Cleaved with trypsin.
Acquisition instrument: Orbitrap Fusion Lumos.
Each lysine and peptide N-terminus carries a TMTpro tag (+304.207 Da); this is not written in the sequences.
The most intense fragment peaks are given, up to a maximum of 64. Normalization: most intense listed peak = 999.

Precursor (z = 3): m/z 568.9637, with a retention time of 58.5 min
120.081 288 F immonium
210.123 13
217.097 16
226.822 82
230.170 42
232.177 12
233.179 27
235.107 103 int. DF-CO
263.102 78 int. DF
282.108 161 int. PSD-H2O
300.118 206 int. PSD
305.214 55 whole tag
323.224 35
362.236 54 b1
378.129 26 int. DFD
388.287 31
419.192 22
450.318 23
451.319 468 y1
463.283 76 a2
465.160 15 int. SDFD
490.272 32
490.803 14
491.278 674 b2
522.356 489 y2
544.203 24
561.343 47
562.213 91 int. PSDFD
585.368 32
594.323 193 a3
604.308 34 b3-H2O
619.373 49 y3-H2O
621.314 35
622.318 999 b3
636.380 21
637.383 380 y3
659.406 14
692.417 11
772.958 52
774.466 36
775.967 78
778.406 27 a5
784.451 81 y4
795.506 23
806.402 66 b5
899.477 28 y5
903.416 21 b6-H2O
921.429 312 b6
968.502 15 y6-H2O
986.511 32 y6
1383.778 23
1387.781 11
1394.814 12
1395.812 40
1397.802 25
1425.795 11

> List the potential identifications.
GEMPSDFDAK [near certain, 99%]

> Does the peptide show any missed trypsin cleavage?
There are none.

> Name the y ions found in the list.
y1, y2, y3, y4, y5 and y6.

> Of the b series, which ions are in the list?
b1, b2, b3, b5 and b6.